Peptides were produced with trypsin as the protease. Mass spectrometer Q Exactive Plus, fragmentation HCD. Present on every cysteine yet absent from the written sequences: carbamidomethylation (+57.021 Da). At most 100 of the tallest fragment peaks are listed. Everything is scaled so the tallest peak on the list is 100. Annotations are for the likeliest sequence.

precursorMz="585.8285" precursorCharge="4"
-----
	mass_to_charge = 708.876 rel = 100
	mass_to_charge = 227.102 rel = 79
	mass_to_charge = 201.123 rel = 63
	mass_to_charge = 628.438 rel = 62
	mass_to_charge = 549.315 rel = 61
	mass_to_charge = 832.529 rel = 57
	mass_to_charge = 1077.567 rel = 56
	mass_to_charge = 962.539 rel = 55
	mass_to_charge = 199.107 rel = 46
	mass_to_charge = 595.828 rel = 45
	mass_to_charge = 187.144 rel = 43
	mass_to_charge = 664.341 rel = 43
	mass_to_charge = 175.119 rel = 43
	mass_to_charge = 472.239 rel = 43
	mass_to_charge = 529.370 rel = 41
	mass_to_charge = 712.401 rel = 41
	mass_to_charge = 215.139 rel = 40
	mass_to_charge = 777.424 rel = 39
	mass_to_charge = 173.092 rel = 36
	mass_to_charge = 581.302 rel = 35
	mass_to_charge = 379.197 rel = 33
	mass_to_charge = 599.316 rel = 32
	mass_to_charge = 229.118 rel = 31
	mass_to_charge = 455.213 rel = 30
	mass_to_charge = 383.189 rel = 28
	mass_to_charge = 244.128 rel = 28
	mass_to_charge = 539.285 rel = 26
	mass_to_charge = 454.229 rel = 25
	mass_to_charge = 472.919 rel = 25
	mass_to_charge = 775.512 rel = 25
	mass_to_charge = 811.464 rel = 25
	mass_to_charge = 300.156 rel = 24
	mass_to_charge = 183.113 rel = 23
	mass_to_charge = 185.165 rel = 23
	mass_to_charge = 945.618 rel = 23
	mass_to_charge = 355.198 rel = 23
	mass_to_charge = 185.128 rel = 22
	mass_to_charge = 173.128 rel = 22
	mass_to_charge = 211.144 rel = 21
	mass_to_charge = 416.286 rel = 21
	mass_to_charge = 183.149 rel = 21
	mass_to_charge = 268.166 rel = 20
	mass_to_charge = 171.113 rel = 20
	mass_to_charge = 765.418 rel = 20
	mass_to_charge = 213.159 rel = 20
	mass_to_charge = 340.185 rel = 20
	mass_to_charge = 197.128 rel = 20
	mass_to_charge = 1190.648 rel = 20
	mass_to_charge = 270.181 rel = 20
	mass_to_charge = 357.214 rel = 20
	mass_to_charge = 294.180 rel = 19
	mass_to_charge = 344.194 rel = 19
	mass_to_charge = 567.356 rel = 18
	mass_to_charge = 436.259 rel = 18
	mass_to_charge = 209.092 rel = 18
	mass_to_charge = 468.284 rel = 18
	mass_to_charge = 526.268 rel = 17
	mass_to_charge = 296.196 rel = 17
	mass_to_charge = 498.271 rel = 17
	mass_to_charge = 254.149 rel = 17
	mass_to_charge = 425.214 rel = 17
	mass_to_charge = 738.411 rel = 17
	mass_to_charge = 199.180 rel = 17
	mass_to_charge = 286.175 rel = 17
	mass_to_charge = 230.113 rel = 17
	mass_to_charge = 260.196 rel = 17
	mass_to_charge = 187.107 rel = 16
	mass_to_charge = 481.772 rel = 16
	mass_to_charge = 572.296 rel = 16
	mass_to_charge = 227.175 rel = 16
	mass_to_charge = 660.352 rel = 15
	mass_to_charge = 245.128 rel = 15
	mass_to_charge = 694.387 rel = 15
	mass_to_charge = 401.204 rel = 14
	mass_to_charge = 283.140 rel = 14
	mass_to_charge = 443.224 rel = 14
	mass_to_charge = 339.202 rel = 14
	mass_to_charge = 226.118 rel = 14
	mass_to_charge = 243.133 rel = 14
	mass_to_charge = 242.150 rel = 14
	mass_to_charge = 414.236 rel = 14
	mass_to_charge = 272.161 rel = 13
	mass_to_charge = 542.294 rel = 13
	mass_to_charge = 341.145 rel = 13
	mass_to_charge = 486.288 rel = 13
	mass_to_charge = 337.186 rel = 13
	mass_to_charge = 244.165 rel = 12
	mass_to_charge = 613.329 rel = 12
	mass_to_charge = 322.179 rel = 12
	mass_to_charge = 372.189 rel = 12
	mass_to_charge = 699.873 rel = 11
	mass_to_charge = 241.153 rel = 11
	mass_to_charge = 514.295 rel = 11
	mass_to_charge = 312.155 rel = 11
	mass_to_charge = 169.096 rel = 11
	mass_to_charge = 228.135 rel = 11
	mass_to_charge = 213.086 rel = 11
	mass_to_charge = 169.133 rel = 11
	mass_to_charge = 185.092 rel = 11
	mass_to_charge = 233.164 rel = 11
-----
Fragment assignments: 175.119 = y1+ +R, 549.315 = y5+, 664.341 = y6+ +D, 777.424 = y7+ +L, 962.539 = y9+ +GK, 481.772 = y9++, 1077.567 = y10+ +N[+0.9840], 539.285 = y10++, 1190.648 = y11+ +L, 595.828 = y11++, 660.352 = y12++ +E, 708.876 = y13++ +P, 472.919 = y13+++, 765.418 = y14++ +L, 230.113 = b3+ +TGA, 372.189 = b5+ +AA, 443.224 = b6+ +A, 542.294 = b7+ +V, 599.316 = b8+ +G, 712.401 = b9+ +L, 811.464 = b10+ +V, 699.873 = y13-H2O++, 283.140 = b4-H2O+, 425.214 = b6-H2O+, 581.302 = b8-H2O+, 694.387 = b9-H2O+, 344.194 = a5+, 514.295 = a7+, 228.135 = int(AVG), 242.150 = int(AAV), 270.181 = int(VGL), 340.185 = int(LPE), 357.214 = int(KLD), 414.236 = int(LN[+0.9840]GK), 455.213 = int(PELN[+0.9840])
Plausible peptides:
1. TGAAAAVGLVLPELN[+0.9840]GKLDGFAVR (confident, 99%)
Formula: C105H174N28O32 | Monoisotopic mass: 2339.2849 Da | Precursor mass error: -0.0 ppm | Share of listed intensity explained: 39% | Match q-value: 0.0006